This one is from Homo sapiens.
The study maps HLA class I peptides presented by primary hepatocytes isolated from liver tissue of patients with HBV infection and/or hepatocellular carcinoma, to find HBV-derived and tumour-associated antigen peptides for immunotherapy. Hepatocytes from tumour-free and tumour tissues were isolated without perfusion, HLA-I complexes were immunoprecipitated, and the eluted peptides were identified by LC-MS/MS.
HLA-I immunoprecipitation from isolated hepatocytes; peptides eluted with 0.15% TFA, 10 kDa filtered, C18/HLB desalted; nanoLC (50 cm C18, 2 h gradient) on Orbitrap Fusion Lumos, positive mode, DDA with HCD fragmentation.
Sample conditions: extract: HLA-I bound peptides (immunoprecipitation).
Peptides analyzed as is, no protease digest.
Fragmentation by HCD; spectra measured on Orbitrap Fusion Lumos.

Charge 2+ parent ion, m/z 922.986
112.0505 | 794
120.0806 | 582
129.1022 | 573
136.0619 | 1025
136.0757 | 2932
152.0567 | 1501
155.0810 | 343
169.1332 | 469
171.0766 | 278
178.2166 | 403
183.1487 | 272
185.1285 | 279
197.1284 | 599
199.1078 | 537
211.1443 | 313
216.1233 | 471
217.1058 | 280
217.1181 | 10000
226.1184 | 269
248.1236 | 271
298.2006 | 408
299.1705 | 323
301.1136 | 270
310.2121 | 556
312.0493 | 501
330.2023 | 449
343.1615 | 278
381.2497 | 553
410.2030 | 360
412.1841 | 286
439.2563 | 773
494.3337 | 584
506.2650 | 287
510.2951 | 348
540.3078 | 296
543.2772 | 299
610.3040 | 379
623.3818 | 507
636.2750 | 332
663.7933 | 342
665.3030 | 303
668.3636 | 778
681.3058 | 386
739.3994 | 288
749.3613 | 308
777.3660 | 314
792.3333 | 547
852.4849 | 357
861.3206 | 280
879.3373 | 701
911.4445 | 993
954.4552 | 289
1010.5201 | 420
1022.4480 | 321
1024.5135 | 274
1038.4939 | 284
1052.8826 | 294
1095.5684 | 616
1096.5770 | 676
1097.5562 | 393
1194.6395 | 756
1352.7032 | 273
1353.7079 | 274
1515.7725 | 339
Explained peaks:
217.12	y2
330.20	y3
185.13	b2
381.25	b4
494.33	b5
623.38	b6
852.48	b8
1095.57	b11
1194.64	b12
1352.70	b14
1515.77	b15
199.11	y2-H2O
169.13	int. PV-CO
183.15	int. LP-CO
197.13	int. PV
211.14	int. LP
310.21	int. LPV
343.16	int. AGDV
439.26	int. PVIE
668.36	int. PVIETQ
136.08	immonium Y
1096.58	b11+i
1353.71	b14+i
Assignment: ALPVIETQAGDVSAYIPT, confident
Molecular formula: C83H133N19O28
Cleavages seen: 10 of 17
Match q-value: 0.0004
From protein: ATP synthase F(1) complex subunit alpha, mitochondrial (ATP5F1A, P25705)
Location: 366-383
Species: Homo sapiens
Residues whose order the peaks leave open: A1-L2, P3-V4, T7-Q8, A9-D11, S13-A14, P17-T18